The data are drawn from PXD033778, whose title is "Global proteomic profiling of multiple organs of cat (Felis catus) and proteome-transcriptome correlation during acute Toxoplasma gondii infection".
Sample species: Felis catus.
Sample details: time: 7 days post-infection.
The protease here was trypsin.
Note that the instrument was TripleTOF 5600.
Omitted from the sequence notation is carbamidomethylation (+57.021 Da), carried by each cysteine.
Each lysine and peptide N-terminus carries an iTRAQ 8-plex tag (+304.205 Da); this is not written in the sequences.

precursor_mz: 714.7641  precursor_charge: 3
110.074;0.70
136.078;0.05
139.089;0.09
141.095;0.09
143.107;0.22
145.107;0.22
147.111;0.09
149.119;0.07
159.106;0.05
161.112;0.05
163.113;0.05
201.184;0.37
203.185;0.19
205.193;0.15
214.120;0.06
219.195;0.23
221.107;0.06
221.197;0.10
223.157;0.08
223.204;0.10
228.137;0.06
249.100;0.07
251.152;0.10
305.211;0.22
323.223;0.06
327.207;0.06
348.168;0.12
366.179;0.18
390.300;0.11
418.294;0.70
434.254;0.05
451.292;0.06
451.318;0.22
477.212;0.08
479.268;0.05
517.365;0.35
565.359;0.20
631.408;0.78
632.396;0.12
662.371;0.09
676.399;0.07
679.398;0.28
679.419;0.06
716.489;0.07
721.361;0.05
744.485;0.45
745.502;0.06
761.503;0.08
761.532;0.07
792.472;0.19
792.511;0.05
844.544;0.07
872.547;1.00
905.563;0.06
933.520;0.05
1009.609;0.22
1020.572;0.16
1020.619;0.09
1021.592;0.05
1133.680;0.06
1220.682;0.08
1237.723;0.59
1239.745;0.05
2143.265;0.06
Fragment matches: 110.07 is H immonium, 214.12 is int VN, 305.21 is intact tag, 366.18 is int HLD, 390.30 is a1, 418.29 is b1, 451.32 is y1, 517.37 is b2, 565.36 is y2, 631.41 is b3, 662.37 is y3-NH3, 679.40 is y3, 744.49 is b4, 872.55 is b5, 905.56 is y5, 1009.61 is b6, 1133.68 is y7, 1220.68 is b8-NH3, 1237.72 is b8
Best match: LVNLQHLDLLNNK, firm, 99%
Mass error: -3.6 ppm
Share of listed intensity explained: 60%
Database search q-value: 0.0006
From protein: Leucine rich repeat containing 59 (LRRC59, A0ABI8ADK7)
Location: 84-96
Species: Felis catus
Precursor neutral mass: 2141.270 Da
Residues whose order the peaks leave open: L7-D8